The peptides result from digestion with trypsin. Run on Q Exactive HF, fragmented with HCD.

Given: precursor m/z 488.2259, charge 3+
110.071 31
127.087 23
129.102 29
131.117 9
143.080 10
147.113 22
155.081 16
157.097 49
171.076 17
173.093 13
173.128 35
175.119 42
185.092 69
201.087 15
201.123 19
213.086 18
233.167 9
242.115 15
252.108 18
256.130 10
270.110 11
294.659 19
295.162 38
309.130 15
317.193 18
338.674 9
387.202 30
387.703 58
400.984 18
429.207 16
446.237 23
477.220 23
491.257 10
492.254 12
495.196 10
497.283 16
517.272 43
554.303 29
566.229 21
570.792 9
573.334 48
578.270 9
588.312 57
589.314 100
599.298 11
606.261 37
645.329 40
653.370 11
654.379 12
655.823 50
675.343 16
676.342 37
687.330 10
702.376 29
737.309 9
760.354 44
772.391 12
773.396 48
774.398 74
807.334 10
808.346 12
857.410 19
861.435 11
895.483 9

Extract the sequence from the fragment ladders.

In neutral form, the 3+ precursor at m/z 488.2259 has a mass of 1461.656 Da.

y ions in order from the C-terminus, measured from water plus a proton (19.018):
y1 175.119: +156.101 = R
y3 317.193: +142.074 = tentatively A + A
y4 446.237: +129.044 = E
y5 517.272: +71.035 = A
y6 588.312: +71.040 = A
y7 645.329: +57.017 = G
y8 760.354: +115.025 = D
y9 857.410: +97.056 = P
From the final y ion to the whole peptide (MH+): 605.25 = an unresolved gap

b ladder (N-terminus first), start = proton (1.007):
b2 252.108: +251.101 = possibly H + N
b3 309.130: +57.022 = G
b5 477.220: +168.090 = possibly A + P
b6 606.261: +129.041 = E

These steps get as far as (251.101 Da)G(168.090 Da)EPDGAAE(142.074 Da)R, leaving the gaps open.

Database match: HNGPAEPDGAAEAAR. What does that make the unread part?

HN weighs 251.102, for the gap of 251.101.
PA weighs 168.090, for the gap of 168.090.
AA weighs 142.074, for the gap of 142.074.
Total: 1461.660 Da calculated, 1461.656 Da from the precursor.

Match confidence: very strong, 99%
Ion assignments:
- immonium H, 110.071
- y1, 175.119
- b2, 252.108
- int PDG, 270.110
- y6^2, 294.659
- b3, 309.130
- y3, 317.193
- y9^2, 429.207
- y4, 446.237
- b5, 477.220
- y5, 517.272
- a6, 578.270
- y6, 588.312
- b6, 606.261
- y7, 645.329
- y8, 760.354
- y9, 857.410